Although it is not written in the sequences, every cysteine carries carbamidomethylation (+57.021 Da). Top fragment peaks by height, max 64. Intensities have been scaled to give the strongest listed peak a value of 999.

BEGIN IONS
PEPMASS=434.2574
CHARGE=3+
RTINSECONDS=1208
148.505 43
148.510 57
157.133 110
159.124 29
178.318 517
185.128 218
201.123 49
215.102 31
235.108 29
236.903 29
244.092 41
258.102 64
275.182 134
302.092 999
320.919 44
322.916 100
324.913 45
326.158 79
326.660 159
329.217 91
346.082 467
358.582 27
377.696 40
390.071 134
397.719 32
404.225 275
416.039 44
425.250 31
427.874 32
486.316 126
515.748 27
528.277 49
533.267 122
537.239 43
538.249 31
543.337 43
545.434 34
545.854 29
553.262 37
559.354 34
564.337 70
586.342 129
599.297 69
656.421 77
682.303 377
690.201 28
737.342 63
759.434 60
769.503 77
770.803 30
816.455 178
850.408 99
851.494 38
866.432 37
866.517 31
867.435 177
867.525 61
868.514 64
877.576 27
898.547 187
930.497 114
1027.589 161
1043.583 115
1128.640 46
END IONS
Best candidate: RTEEILGNLKK
ID confidence: 99%
Modified residues: none
Chemical formula: C56H101N17O18
Theoretical neutral mass: 1299.7510 Da
Error: -0.5 ppm
Share of listed intensity explained: 27%
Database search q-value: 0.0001
Measured neutral mass: 1299.750 Da
Residues the ladder does not order: none
Peak annotations: {"y5": 559.354, "z4": 486.316, "z5": 543.337, "z6": 656.421, "z7": 769.503, "z8": 898.547, "z9": 1027.589, "z10": 1128.640, "c2": 275.182, "c3": 404.225, "c4": 533.267, "c6": 759.434, "c7": 816.455, "c8": 930.497, "c9": 1043.583, "c10^2": 586.342}

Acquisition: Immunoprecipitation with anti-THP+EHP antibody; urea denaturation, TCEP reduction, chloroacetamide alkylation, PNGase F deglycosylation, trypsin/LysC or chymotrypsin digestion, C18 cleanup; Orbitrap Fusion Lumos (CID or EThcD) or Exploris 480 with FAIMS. The sample: organism: Homo sapiens; method: Orbitrap Fusion Lumos, trypsin digest, EThcD. Peptides were generated by digestion with trypsin. Which fragmentation method? EThcD.